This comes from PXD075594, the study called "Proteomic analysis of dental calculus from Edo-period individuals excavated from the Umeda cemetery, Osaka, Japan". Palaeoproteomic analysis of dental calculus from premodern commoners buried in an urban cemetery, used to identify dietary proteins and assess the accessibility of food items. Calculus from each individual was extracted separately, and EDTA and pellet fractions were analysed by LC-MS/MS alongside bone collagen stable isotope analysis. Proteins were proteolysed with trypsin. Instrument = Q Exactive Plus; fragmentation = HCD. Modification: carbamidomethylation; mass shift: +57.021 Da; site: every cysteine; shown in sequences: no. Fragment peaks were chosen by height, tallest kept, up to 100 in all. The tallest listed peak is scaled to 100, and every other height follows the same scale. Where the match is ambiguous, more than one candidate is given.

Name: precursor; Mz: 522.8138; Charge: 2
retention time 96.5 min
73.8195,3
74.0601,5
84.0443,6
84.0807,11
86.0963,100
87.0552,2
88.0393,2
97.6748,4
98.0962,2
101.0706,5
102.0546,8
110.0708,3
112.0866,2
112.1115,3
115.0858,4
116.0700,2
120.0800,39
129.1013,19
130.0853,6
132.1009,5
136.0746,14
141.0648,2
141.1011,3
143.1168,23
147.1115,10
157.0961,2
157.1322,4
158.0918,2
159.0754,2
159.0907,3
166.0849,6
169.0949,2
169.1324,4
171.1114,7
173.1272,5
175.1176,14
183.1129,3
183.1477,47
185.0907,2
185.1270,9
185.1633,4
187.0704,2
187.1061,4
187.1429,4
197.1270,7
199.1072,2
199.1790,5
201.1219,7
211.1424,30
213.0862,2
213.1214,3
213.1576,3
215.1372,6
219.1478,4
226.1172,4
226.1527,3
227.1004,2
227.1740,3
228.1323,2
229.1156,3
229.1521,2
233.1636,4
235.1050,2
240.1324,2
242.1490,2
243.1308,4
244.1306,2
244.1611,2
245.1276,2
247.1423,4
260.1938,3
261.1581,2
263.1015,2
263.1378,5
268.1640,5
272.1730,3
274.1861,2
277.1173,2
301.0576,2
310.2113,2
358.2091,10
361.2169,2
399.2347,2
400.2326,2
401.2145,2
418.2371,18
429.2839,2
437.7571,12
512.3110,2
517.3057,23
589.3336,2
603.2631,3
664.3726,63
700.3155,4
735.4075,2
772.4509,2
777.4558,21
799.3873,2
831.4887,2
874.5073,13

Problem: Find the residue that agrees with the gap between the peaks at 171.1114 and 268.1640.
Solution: The difference is 97.0526, which corresponds to proline (P), residue mass 97.0528.

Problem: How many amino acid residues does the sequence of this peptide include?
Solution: The peptide is 10 residues long.

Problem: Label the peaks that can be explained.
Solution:
  86.0963 imm. L/I
  664.3726 y6
  183.1477 LP-CO internal
  120.0800 imm. F
  211.1424 LP internal
  143.1168 a2
  517.3057 y5
  777.4558 y7
  129.1013 VG-CO internal
  418.2371 y4
  175.1176 y1
  874.5073 y8
  437.7571 y8++
  358.2091 PLF internal
  171.1114 b2
  268.1640 b3
  219.1478 FV-CO internal
  187.1061 SV internal
  233.1636 LF-CO internal
  247.1423 FV internal
  169.0949 SV-H2O internal
  261.1581 LF internal
  157.0961 VG internal
  112.0866 imm. R-NH3
  401.2145 y4-NH3
  274.1861 y2
  158.0918 y1-NH3
  361.2169 y3

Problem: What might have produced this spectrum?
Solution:
* GLPLFVGSVR, probability 0.99

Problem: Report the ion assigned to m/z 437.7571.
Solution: m/z 437.7571 corresponds to y8++, i.e. the last 8 residues (PLFVGSVR), charge 2+.